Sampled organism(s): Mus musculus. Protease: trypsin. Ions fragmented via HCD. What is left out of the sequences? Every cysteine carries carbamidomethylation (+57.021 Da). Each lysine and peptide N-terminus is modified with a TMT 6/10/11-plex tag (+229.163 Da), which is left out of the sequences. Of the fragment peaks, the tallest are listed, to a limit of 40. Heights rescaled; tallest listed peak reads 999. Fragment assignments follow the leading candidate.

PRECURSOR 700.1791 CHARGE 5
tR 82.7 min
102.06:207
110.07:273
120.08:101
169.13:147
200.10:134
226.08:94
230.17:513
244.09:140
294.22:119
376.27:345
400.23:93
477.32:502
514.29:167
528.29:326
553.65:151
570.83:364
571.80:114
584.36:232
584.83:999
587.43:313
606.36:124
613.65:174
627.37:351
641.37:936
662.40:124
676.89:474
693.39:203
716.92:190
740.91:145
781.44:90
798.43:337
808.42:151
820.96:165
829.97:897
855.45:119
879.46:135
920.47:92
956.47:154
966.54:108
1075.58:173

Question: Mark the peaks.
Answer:
376.27 → y1 +K
477.32 → y2 +T
606.36 → y3 +E
693.39 → y4 +S
808.42 → y5 +D
879.46 → y6 +A
1075.58 → y8 +PV
716.92 → y9++ +K
781.44 → y10++ +E
829.97 → y11++ +P
553.65 → y11+++
587.43 → b1 +K
294.22 → b1++
528.29 → b4++ +PY[Phospho]Q
584.83 → b5++ +L
641.37 → b6++ +I
676.89 → b7++ +A
740.91 → b8++ +Q
798.43 → b9++ +D
855.45 → b10++ +N
820.96 → y11-H2O++
200.10 → AQ internal
244.09 → QD internal
584.36 → PEK internal
102.06 → imm(E)
230.17 → whole tag

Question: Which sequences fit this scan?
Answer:
- KPY[Phospho]QLIAQDNEPEKPVADSETK (very high)

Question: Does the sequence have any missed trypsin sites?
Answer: No.

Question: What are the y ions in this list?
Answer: y1, y2, y3, y4, y5, y6, y8, y9, y10 and y11.

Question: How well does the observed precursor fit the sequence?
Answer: Calc. m/z 700.1807, error -2.4 ppm.

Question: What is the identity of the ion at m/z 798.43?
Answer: m/z 798.43 represents b9++, namely the first 9 residues (KPYQLIAQD), charge 2+.